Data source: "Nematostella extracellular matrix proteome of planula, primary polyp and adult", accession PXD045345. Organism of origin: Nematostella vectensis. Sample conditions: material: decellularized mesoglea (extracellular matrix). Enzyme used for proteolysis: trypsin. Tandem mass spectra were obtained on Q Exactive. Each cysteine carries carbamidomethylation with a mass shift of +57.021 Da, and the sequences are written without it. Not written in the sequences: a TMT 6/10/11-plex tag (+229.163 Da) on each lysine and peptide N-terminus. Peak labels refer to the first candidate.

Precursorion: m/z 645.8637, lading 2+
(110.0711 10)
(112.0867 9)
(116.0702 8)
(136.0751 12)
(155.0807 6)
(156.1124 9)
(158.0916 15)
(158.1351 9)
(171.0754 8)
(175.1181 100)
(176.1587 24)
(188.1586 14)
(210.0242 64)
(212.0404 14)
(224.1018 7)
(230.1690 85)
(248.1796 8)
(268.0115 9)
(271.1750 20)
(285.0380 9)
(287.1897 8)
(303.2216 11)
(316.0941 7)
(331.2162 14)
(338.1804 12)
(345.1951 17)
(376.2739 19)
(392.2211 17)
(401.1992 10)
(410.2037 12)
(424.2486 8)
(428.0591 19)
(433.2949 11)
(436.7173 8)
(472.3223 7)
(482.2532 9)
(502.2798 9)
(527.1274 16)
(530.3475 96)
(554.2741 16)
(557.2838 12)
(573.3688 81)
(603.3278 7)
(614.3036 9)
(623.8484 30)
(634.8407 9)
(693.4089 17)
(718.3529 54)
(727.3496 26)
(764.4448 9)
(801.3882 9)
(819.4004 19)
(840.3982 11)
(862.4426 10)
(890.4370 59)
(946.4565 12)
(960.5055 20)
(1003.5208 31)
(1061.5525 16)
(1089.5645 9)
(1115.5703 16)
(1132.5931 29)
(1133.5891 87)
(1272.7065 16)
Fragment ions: imm(R-NH3) 112.09, y1-NH3 158.09, y1 175.12, tag ion 230.17, y2-NH3 271.18, y5++ 287.19, a1 303.22, b1 331.22, internal-DTAI 401.20, y4 472.32, b3 502.28, y5 573.37, b4 603.33, b5 718.35, b6-H2O 801.39, b6 819.40, a7 862.44, b7 890.44, y9 960.51, b8 1003.52
Call: TGNTDTAIIR
Estimated confidence: 0.99
Molecular formula: C51[13C]4H96N15[15N]O19 | Precursor error: -1.1 ppm | Backbone bonds with an ion: 8 of 9 | Observed mass: 1289.713 Da | Order taken from the database: G2-N3